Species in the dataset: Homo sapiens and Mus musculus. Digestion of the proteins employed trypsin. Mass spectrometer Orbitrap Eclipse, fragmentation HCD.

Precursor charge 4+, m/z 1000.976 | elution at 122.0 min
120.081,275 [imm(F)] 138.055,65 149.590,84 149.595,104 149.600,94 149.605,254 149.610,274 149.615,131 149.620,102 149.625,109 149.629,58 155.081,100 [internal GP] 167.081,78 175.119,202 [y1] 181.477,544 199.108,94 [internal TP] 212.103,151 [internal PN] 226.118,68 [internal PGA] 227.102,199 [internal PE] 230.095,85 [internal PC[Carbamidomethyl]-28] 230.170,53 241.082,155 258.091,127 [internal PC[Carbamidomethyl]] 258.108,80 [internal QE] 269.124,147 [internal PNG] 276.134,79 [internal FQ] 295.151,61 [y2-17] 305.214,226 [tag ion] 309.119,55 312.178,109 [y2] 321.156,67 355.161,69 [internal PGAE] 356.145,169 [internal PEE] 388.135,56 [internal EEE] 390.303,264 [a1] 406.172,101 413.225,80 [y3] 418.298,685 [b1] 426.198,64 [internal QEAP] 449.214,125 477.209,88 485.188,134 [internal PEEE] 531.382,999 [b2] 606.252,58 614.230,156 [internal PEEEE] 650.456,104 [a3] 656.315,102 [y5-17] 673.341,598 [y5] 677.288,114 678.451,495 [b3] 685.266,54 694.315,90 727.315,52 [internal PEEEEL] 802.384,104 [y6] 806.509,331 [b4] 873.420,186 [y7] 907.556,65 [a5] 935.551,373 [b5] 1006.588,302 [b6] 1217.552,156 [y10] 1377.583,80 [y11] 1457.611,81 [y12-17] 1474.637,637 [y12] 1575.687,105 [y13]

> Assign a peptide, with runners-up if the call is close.
[TMTpro]-ILFQEAPNGPGAEAPEEEELTPC[Carbamidomethyl]SQEAEPYTHR (secure)

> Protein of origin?
Serine/threonine-protein kinase TAO2 (Taok2, Q6ZQ29, Mus musculus), residues 315 to 347.

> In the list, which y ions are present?
y1, y2, y3, y5, y6, y7, y10, y11, y12 and y13.

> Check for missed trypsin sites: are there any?
Zero missed sites.